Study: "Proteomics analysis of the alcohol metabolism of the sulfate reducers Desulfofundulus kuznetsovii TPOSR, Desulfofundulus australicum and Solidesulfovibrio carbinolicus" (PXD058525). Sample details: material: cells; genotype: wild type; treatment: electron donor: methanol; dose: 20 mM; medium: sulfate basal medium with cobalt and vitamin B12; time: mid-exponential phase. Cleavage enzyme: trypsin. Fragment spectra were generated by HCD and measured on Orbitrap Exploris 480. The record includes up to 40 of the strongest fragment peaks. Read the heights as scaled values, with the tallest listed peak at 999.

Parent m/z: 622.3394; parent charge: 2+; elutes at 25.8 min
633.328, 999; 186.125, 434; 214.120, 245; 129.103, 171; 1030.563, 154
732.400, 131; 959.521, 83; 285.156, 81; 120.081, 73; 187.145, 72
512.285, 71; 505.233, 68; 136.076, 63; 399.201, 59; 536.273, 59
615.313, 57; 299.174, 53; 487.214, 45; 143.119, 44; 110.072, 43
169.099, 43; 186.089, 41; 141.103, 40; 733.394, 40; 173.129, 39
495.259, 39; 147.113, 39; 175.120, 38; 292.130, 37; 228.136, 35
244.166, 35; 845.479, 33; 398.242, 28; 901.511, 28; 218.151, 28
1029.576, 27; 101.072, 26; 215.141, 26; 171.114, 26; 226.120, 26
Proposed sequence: NVANLVPPYEK
Probability: 99%
Modifications: none | Calculated mass: 1242.6608 Da | Explained intensity: 80% | Cleavages seen: 7 of 10 | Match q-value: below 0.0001 | Precursor neutral mass: 1242.664 Da
Fragment matches:
633.328, 999 <y5>; 186.125, 434 <a2>; 214.120, 245 <b2>; 129.103, 171 <y1-H2O>; 1030.563, 154 <y9>
732.400, 131 <y6>; 959.521, 83 <y8>; 285.156, 81 <b3>; 120.081, 73 <?>; 187.145, 72 <?>
512.285, 71 <b5>; 505.233, 68 <?>; 136.076, 63 <imm(Y)>; 399.201, 59 <b4>; 536.273, 59 <y4>
615.313, 57 <y5-H2O>; 299.174, 53 <internal ANL>; 487.214, 45 <?>; 143.119, 44 <internal VA-CO>; 110.072, 43 <?>
169.099, 43 <?>; 186.089, 41 <internal AN>; 141.103, 40 <?>; 733.394, 40 <?>; 173.129, 39 <?>
495.259, 39 <b5-NH3>; 147.113, 39 <y1>; 175.120, 38 <?>; 292.130, 37 <?>; 228.136, 35 <internal NL>
244.166, 35 <?>; 845.479, 33 <y7>; 398.242, 28 <internal VANL>; 901.511, 28 <?>; 218.151, 28 <?>
1029.576, 27 <?>; 101.072, 26 <?>; 215.141, 26 <?>; 171.114, 26 <internal VA>; 226.120, 26 <?>